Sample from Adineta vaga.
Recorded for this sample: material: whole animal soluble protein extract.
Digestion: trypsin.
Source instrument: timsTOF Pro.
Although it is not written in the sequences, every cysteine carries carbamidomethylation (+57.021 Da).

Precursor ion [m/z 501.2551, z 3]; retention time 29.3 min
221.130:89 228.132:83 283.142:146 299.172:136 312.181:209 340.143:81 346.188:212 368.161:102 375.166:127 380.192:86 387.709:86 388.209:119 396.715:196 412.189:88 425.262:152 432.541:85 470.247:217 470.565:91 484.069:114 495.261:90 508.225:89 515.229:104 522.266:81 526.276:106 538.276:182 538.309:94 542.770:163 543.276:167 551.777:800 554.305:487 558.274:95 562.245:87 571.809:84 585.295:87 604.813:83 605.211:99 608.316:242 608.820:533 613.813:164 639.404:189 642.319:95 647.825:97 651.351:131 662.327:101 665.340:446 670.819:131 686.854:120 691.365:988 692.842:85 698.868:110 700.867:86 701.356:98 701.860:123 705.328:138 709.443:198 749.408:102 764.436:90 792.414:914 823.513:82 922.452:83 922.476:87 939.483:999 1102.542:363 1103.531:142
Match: TANIYFTHELHR
Assignment confidence: firm, 99%
PTMs: none | Precursor mass error: -2.6 ppm | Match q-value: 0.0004 | Residues whose order the peaks leave open: H11-R12
Fragment assignments: y2 312.18; y3 425.26; y4 554.31; y5 691.37; y5²⁺ 346.19; y6 792.41; y6²⁺ 396.72; y7 939.48; y7²⁺ 470.25; y8 1102.54; y8²⁺ 551.78; y9²⁺ 608.32; y10²⁺ 665.34; y11²⁺ 700.87; y6-H2O²⁺ 387.71; y7-NH3 922.45; y8-H2O²⁺ 542.77; prec-H2O³⁺ 495.26; int ANI 299.17; int THE 368.16; int HEL 380.19; int YFT 412.19; int FTHE 515.23; y8-H2O²⁺ 13C 543.28